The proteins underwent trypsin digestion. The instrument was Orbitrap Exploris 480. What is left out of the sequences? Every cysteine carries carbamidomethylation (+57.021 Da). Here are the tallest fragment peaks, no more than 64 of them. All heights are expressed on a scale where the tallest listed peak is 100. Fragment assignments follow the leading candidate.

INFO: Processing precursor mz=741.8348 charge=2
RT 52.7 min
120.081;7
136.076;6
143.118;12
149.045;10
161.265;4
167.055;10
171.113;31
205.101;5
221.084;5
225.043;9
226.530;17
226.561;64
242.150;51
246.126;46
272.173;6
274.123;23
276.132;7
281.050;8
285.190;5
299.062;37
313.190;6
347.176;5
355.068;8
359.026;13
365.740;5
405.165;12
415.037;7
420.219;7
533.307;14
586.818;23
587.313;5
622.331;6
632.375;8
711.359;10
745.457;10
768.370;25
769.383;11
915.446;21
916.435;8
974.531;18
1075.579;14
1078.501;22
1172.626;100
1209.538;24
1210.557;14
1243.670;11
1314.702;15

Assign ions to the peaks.
272.173 (y2), 711.359 (y6), 768.370 (y7), 915.446 (y8), 1078.501 (y9), 1209.538 (y10), 274.123 (b2), 405.165 (b3), 246.126 (a2), 120.081 (immonium F), 136.076 (immonium Y)

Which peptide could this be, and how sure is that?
{"CIMYFGPNNNPR": "99%"}

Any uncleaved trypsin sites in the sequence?
None.